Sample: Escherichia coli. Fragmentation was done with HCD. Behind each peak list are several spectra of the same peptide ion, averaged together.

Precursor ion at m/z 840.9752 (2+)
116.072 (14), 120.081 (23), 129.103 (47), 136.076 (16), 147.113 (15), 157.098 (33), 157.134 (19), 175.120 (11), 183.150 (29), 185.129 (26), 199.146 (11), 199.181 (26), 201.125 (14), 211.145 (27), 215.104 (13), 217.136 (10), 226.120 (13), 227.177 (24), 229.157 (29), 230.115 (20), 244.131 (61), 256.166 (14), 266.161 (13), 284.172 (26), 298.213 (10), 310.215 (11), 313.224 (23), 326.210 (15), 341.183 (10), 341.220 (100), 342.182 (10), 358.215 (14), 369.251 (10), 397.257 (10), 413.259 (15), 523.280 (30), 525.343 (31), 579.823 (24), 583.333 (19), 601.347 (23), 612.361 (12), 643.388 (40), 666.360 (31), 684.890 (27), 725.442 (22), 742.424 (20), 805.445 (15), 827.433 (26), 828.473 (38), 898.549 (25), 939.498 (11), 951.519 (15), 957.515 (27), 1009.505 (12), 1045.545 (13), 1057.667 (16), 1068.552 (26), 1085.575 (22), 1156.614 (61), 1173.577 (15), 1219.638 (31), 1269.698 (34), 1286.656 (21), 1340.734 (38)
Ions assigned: 147.113 (y1 +K) | 284.172 (y2 +H) | 397.257 (y3 +I) | 601.347 (y5 +GF) | 828.473 (y8 +GGI) | 957.515 (y9 +E) | 1085.575 (y10 +Q) | 1156.614 (y11 +A) | 1269.698 (y12 +L) | 1340.734 (y13 +A) | 157.098 (b1 +(+43.01)-L) | 341.220 (b3 +AI) | 525.343 (b5 +AL) | 266.161 (y2-H2O) | 939.498 (y9-H2O) | 1068.552 (y10-NH3) | 129.103 (a1) | 313.224 (a3) | 256.166 (internal AIA) | 298.213 (internal IAL) | 369.251 (internal AIAL) | 120.081 (Imm-F)
First choice: (+43.01)-LAIALAQEGGIGFIHK, probability 99%
Mods: carbamylation on the N-terminus
Chemical formula: C77H125N21O21
Theoretical neutral mass: 1679.9359 Da
Intensity explained: 43%
Source protein: Inosine-5'-monophosphate dehydrogenase (guaB, P0ADG7)
Location: 57-72
Order taken from the database: A2-I3, G9-I11, G12-F13